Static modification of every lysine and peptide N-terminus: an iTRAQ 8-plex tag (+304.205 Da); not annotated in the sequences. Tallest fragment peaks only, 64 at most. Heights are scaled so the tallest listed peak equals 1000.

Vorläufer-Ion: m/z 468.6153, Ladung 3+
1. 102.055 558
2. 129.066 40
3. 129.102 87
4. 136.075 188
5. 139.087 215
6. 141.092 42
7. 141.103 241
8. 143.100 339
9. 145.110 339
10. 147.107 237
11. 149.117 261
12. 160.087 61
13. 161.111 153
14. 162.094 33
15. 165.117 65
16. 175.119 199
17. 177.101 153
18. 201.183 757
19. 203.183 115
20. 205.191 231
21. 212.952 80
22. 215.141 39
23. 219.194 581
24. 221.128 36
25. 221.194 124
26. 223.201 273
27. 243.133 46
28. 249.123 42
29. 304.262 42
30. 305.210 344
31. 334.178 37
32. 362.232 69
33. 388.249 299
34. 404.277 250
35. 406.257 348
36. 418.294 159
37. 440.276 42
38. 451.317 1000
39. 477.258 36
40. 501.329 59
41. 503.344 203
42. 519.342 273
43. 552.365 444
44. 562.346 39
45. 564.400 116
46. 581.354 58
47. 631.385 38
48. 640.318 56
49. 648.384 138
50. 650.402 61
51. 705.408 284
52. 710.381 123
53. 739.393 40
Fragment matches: 102.055 Imm-E, 305.210 intact tag, 406.257 b1, 451.317 y1, 501.329 b2-H2O, 519.342 b2, 552.365 y2, 648.384 b3, 705.408 b4
Top candidate: TLEGFTK
Chance of being right: 99%
Modified residues: only the fixed ones
Explained intensity: 34%
Cleavages seen: 6 of 6
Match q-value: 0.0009
Order taken from the database: none

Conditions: The specimen is from Acanthochromis polyacanthus. Recorded for this sample: material: whole brain; time: juvenile, 5 weeks old; extract: protein, tryptic peptides, SCX fractionated; mixed channels: control and elevated CO2 (short-term, long-term, inter-generational) for sensitive and tolerant parental phenotypes. Protease: trypsin. MS/MS acquired on Q Exactive HF.